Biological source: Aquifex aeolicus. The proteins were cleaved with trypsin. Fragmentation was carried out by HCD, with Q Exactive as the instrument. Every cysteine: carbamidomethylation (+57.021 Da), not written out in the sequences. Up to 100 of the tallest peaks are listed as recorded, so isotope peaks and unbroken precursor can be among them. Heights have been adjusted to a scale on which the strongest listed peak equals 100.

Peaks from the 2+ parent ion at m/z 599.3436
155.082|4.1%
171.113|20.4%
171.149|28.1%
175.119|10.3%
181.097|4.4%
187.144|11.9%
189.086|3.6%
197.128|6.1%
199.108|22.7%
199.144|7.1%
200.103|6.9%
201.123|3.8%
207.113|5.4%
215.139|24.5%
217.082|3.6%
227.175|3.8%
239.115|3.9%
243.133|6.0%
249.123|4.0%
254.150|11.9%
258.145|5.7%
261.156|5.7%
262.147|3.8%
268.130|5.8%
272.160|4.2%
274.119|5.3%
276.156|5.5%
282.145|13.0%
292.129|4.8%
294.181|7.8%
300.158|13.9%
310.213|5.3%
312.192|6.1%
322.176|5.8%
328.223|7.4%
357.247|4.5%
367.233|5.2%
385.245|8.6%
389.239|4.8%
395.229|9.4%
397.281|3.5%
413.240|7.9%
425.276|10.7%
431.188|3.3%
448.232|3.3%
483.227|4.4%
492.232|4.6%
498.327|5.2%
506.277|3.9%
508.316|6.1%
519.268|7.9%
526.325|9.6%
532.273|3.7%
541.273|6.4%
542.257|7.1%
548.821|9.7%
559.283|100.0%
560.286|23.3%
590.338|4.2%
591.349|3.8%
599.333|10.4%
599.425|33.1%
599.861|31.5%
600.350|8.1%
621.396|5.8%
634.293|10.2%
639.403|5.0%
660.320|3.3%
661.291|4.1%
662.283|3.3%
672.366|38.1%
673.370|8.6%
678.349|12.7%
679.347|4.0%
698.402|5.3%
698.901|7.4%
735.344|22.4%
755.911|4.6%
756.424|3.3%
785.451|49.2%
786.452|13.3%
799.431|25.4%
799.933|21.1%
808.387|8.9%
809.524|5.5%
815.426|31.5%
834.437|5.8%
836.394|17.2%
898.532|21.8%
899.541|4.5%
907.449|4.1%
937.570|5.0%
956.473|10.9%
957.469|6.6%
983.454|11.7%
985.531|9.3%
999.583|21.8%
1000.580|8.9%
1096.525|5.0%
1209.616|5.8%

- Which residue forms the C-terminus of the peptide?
  Residue: lysine (K).

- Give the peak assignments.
  261.16: y2 +NK | 559.28: y6 | 672.37: y7 +L | 785.45: y8 +L | 898.53: y9 +I | 999.58: y10 +T | 548.82: y11^2+ +P | 199.11: b2 +TP | 300.16: b3 +T | 413.24: b4 +I | 526.33: b5 +L | 639.40: b6 +L | 541.27: y6-H2O | 542.26: y6-NH3 | 181.10: b2-H2O | 282.15: b3-H2O | 395.23: b4-H2O | 508.32: b5-H2O | 621.40: b6-H2O | 171.11: a2 | 272.16: a3 | 385.25: a4 | 498.33: a5 | 590.34: prec-H2O^2+ | 155.08: internal PG | 187.14: internal TI-CO | 197.13: internal TI-H2O | 215.14: internal TI | 227.18: internal IL | 294.18: internal PTI-H2O | 310.21: internal TIL-H2O | 312.19: internal PTI | 328.22: internal TIL | 425.28: internal PTIL | 560.29: y6 13C | 673.37: y7 13C | 786.45: y8 13C | 899.54: y9 13C | 1000.58: y10 13C

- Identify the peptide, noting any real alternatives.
  TPTILLPGGSNK [99%]

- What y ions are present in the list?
  y2, y6, y7, y8, y9, y10 and y11.

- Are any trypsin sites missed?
  It has none.

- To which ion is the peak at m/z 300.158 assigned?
  The ion at m/z 300.158 is b3, corresponding to the first 3 residues (TPT), charge 1+.

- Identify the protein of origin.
  Flagellar hook protein FlgE (flgE, O67711), residues 438 to 449.